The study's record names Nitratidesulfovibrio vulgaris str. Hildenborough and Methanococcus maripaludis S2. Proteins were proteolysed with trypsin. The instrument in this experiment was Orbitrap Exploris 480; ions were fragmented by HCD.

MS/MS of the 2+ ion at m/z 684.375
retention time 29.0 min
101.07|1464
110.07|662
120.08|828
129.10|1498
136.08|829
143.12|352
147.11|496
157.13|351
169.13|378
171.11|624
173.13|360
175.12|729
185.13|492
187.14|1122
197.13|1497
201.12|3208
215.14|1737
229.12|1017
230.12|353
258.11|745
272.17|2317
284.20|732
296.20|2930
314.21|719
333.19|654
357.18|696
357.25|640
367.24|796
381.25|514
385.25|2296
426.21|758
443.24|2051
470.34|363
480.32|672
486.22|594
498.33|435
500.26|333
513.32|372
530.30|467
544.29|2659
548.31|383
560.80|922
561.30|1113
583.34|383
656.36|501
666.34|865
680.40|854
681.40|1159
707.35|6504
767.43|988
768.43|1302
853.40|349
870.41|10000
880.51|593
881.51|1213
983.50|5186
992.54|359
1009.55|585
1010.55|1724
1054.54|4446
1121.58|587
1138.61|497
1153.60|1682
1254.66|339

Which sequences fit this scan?
1. LTVALYYTPNGR [0.99]

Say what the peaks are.
y7+ 870.41, y6+ 707.35, y8+ 983.50, y9+ 1054.54, internal TV 201.12, b3-H2O+ 296.20, y5+ 544.29, b4+ 385.25, y4+ 443.24, b2+ 215.14, y10+ 1153.60, b2-H2O+ 197.13, a2+ 187.14, Y immonium 136.08, b4-H2O+ 367.24, y4-NH3+ 426.21, internal VAL 284.20, y1+ 175.12, b3+ 314.21, b5-H2O+ 480.32, a4+ 357.25, internal VA 171.11, internal AL 185.13, b5+ 498.33, a5+ 470.34, internal TV-CO 173.13, internal VA-CO 143.12, internal AL-CO 157.13, y11+ 1254.66